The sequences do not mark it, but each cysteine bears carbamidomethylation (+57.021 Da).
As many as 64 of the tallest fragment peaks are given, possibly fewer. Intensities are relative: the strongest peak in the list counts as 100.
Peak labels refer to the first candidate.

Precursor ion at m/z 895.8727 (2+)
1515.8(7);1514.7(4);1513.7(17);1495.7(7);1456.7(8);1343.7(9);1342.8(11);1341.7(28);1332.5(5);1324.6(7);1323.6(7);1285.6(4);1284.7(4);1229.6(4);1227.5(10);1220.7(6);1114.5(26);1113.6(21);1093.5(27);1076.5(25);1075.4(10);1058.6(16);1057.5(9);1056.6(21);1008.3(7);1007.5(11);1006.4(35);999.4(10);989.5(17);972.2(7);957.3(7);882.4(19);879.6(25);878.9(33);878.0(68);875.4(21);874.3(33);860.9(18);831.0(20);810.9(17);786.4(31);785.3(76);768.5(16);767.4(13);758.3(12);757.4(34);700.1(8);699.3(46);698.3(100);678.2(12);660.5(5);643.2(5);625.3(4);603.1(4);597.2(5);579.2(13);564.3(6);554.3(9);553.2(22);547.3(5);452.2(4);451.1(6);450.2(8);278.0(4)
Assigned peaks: no assignments
Putative peptide: none found
Precursor neutral mass: 1789.731 Da

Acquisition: The analysed material came from Populus tremula x Populus alba. Recorded for this sample: strain: INRA 717-1B4; material: leaf; extract: chitin bead affinity pull-down, SDS-PAGE gel slice in-gel tryptic digest. Proteolysis was carried out with trypsin. The instrument was LTQ Orbitrap Velos. Fragment masses are of low resolution, good to about 0.5 m/z.